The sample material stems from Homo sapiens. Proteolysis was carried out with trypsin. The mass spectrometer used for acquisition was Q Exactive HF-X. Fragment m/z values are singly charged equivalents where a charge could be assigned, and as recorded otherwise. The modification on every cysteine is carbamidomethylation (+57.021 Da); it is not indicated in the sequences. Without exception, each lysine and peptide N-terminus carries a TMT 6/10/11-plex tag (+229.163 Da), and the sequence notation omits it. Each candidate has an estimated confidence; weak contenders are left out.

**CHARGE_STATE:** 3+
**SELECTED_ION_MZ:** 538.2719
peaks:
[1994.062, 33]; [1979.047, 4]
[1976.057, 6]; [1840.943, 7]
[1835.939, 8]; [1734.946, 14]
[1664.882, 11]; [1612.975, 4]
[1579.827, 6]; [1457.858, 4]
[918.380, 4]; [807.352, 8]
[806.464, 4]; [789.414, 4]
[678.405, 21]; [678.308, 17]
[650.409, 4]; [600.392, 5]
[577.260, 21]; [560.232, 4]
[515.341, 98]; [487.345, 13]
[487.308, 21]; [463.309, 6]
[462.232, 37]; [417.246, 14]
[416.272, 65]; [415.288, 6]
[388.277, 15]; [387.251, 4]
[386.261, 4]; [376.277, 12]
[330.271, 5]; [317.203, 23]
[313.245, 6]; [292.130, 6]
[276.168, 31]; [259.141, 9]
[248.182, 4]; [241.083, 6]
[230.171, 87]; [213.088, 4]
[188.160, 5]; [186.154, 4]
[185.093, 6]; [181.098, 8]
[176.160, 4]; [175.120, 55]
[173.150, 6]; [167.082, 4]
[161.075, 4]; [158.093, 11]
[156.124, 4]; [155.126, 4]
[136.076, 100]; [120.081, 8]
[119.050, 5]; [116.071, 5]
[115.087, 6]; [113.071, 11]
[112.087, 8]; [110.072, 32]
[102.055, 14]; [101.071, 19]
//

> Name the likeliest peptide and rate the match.
SVVYQETN[+0.9840]GETR
Confidence in the match: 0.99
Other possibilities: none close

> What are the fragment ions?
y(1)+ +R	175.120
y(2)+ +T	276.168
y(4)+ +GE	462.232
y(5)+ +N[+0.9840]	577.260
y(6)+ +T	678.308
y(7)+ +E	807.352
b(1)+ +S	317.203
b(2)+ +V	416.272
b(3)+ +V	515.341
b(4)+ +Y	678.405
b(5)+ +Q	806.464
y(1)-NH3+	158.093
y(2)-NH3+	259.141
y(5)-NH3+	560.232
y(8)-NH3+	918.380
a(2)+	388.277
a(3)+	487.345
a(4)+	650.409
YQ internal	292.130
immonium Q	101.071
immonium E	102.055
immonium R-NH3	112.087
immonium Y	136.076
tag ion	230.171

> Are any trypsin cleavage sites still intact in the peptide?
Missed cleavages: none.